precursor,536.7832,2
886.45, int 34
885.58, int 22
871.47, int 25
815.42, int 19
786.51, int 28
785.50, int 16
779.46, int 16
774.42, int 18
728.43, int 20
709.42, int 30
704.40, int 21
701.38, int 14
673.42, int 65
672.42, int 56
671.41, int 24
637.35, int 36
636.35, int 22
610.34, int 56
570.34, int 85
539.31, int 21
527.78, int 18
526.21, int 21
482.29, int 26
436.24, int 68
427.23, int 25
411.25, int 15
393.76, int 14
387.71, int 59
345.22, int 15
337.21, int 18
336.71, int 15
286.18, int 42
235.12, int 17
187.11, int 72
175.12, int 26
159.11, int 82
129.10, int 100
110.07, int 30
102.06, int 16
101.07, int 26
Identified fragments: a2 at 159.11 | y1 at 175.12 | b2 at 187.11 | y3 at 345.22 | p-18^2 at 527.78 | y6 at 570.34 | y7 at 701.38 | y8 at 815.42 | y9 at 886.45
Top candidate: SVANMPGAVAR, probability 99%
Modifications: none | Chemical formula: C44H77N15O14S | Error: +2.2 ppm | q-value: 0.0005 | Protein match: Alanine dehydrogenase (DEACI_2540, A0A8S0WGR0) | Position in protein: 297-307 | Species: Acididesulfobacillus acetoxydans | Observed mass: 1071.552 Da

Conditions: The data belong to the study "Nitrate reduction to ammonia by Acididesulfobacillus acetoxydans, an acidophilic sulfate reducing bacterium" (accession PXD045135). The sample comes from Acididesulfobacillus acetoxydans. Conditions of this sample: strain: DSM 29876; material: cells; medium: anoxic basal medium with glycerol and yeast extract; time: mid-exponential phase; treatment: nitrate as electron acceptor (20 mM nitrate). The proteins underwent trypsin digestion. Acquisition details: instrument Orbitrap Exploris 480, fragmentation HCD.